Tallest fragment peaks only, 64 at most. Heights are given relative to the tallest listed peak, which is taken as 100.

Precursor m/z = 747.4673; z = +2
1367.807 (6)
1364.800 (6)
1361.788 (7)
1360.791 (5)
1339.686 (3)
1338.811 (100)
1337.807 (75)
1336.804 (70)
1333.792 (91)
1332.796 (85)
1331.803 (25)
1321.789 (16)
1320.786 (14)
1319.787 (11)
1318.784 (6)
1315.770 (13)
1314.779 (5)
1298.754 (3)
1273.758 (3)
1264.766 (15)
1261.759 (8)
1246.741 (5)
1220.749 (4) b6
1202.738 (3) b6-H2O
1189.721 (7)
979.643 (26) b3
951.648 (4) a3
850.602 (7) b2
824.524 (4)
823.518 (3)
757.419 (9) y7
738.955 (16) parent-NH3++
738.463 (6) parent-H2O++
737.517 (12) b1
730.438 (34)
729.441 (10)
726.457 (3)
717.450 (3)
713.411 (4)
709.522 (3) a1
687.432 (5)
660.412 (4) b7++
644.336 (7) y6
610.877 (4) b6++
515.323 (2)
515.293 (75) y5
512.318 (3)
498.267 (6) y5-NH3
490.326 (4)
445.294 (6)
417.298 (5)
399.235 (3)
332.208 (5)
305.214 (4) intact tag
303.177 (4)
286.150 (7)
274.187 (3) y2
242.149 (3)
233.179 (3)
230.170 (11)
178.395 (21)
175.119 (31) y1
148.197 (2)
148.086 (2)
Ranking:
#1 [TMTpro]-K[TMTpro]IEPGSVR [98%]
Mods: a TMTpro tag on the N-terminus and a TMTpro tag on K1
Molecular formula: C54[13C]14H118N14[15N]4O18
Precursor mass error: -1.5 ppm
Cleavages seen: 5 of 7
Protein's organism: Saccharomyces cerevisiae
Order taken from the database: P4-S6

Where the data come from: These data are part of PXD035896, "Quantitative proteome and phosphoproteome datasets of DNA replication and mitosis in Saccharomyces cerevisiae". Species of origin: Saccharomyces cerevisiae. Sample details: strain: W303; material: cells; genotype: wild type; medium: YEPD (yeast extract, peptone, glucose); method: TMT isobaric labelling. Protease used: trypsin. These are HCD spectra.